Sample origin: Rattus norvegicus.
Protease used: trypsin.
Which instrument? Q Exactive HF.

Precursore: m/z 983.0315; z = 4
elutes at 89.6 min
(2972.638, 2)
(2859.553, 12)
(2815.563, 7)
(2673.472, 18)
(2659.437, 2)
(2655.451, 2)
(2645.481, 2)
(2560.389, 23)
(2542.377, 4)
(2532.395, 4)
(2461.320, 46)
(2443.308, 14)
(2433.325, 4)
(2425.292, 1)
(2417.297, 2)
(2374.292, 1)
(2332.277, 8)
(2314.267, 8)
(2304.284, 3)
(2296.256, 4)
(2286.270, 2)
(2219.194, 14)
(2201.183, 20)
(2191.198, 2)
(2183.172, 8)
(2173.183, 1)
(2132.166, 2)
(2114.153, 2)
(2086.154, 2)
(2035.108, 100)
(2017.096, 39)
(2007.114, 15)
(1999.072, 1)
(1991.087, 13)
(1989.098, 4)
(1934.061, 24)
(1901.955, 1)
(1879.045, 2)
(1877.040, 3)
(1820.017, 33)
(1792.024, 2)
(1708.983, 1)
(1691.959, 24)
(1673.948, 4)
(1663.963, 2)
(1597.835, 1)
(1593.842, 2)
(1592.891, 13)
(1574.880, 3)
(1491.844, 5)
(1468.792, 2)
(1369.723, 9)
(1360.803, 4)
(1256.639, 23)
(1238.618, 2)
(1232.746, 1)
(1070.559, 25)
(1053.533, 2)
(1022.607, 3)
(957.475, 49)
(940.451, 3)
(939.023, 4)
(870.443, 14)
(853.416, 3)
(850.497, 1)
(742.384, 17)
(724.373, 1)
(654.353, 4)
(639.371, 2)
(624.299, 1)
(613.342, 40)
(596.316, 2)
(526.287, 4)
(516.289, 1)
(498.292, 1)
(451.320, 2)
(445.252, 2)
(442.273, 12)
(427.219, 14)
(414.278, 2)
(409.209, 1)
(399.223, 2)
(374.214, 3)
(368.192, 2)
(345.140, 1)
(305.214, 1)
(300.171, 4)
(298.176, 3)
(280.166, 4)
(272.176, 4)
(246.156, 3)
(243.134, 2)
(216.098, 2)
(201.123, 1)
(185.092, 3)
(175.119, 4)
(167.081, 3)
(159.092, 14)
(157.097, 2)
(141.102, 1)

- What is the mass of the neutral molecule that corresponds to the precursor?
  That works out to 3928.097 Da: (m/z − 1.00728) × 4.

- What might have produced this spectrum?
  1. [+304.2071]-HPDLVRPLQMTVQGGTPSLEVLWLSQEPAAQAR, probability 0.99

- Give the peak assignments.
  internal PS-CO at 157.097 | immonium W at 159.092 | internal PS-H2O at 167.081 | y1 at 175.119 | internal PS at 185.092 | internal TV at 201.123 | internal SQ at 216.098 | internal LE at 243.134 | y2 at 246.156 | internal LW-CO at 272.176 | internal PSL-H2O at 280.166 | internal PSL at 298.176 | internal LW at 300.171 | tag ion at 305.214 | internal SQE at 345.140 | internal PAAQ at 368.192 | y3 at 374.214 | internal TPSL at 399.223 | a1 at 414.278 | internal PSLE at 427.219 | b1 at 442.273 | y4 at 445.252 | y5 at 516.289 | internal PSLEV at 526.287 | y6-NH3 at 596.316 | y6 at 613.342 | internal PSLEVL at 639.371 | b3 at 654.353 | y7-H2O at 724.373 | y7 at 742.384 | y8-NH3 at 853.416 | y8 at 870.443 | b14²⁺ at 939.023 | y9-NH3 at 940.451 | y9 at 957.475 | b6 at 1022.607 | y10-NH3 at 1053.533 | y10 at 1070.559 | b8 at 1232.746 | y11-H2O at 1238.618 | y11 at 1256.639 | b9 at 1360.803 | y12 at 1369.723 | y13 at 1468.792 | b10 at 1491.844 | b11-H2O at 1574.880 | b11 at 1592.891 | y14 at 1597.835 | a12 at 1663.963 | b12-H2O at 1673.948 | b12 at 1691.959 | a13 at 1792.024 | b13 at 1820.017 | b14 at 1877.040 | b15 at 1934.061 | a16 at 2007.114 | b16-H2O at 2017.096 | b16 at 2035.108 | b17-H2O at 2114.153 | b17 at 2132.166 | a18 at 2191.198 | b18-H2O at 2201.183 | b18 at 2219.194 | a19 at 2304.284 | b19-H2O at 2314.267 | b19 at 2332.277 | a20 at 2433.325 | b20-H2O at 2443.308 | b20 at 2461.320 | a21 at 2532.395 | b21-H2O at 2542.377 | b21 at 2560.389 | a22 at 2645.481 | b22-H2O at 2655.451 | b22 at 2673.472 | b23 at 2859.553 | b24 at 2972.638

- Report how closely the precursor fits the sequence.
  The calculated m/z is 983.0311, so the error is +0.4 ppm.

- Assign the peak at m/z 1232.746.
  The peak at m/z 1232.746 belongs to b8, i.e. the first 8 residues (HPDLVRPL), charge 1+.